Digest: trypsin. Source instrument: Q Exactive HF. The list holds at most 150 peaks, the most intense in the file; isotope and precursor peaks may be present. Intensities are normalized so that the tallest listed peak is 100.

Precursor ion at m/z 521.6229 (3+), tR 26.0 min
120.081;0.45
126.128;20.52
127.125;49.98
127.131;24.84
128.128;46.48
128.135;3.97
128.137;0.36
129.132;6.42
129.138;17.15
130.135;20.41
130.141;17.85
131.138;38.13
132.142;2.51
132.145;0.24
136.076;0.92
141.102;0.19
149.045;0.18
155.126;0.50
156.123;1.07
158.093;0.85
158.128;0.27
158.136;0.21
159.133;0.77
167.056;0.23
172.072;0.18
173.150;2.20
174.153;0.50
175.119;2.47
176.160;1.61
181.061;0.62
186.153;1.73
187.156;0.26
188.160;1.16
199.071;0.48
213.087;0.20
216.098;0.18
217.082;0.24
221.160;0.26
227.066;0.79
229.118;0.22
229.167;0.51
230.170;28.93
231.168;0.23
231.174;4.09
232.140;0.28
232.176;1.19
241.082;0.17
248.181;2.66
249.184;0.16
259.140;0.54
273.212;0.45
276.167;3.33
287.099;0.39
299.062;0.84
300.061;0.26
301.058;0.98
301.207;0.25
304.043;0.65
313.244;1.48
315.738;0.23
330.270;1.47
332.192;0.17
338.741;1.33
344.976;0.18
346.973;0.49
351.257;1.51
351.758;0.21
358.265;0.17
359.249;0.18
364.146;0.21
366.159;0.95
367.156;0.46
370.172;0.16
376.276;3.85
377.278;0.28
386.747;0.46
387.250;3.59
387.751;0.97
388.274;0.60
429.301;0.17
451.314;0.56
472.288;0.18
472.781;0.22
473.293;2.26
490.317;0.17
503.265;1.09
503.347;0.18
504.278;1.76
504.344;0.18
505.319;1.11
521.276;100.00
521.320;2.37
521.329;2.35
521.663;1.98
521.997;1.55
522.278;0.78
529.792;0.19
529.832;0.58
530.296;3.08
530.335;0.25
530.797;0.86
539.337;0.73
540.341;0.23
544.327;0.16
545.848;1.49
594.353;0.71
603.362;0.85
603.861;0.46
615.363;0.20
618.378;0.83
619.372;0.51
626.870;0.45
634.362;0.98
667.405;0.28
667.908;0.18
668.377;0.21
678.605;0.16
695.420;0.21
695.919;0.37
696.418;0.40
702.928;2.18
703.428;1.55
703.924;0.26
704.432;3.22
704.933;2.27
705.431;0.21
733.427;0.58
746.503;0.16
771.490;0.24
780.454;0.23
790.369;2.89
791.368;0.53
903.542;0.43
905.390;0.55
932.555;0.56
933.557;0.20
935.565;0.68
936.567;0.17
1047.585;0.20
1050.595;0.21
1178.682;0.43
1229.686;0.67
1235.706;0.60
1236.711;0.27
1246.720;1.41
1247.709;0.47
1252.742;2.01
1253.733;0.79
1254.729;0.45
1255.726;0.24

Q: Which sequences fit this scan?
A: [TMT6plex]-AK[TMT6plex]N[Deamidated]GGGDVETR
Confidence: 99%

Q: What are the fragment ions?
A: reporter at 126.13, reporter at 127.13, reporter at 127.13, reporter at 128.13, reporter at 128.14, reporter at 128.14, reporter at 129.13, reporter at 129.14, reporter at 130.14, reporter at 130.14, reporter at 131.14, reporter isotope at 132.14, y1-NH3 at 158.09, y1 at 175.12, intact tag at 230.17, intact tag isotope at 231.17, intact tag 2nd isotope at 232.18, y2-NH3 at 259.14, a1 at 273.21, y2 at 276.17, b1 at 301.21, b3²⁺ at 387.25, b3²⁺ isotope at 387.75, b6²⁺ at 472.78, y4 at 504.28, b7²⁺ at 530.30, b7²⁺ isotope at 530.80, y8 at 790.37, y8 isotope at 791.37, y9 at 905.39

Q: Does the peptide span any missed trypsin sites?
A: Missed cleavage count: 1; located after K2.

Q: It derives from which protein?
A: Interferon-induced 35 kDa protein homolog (Ifi35, Q9D8C4), residues 162 to 172.

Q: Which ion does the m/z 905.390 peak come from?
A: Peak at m/z 905.390, assigned y9: the last 9 residues (NGGGDVETR), charge 1+.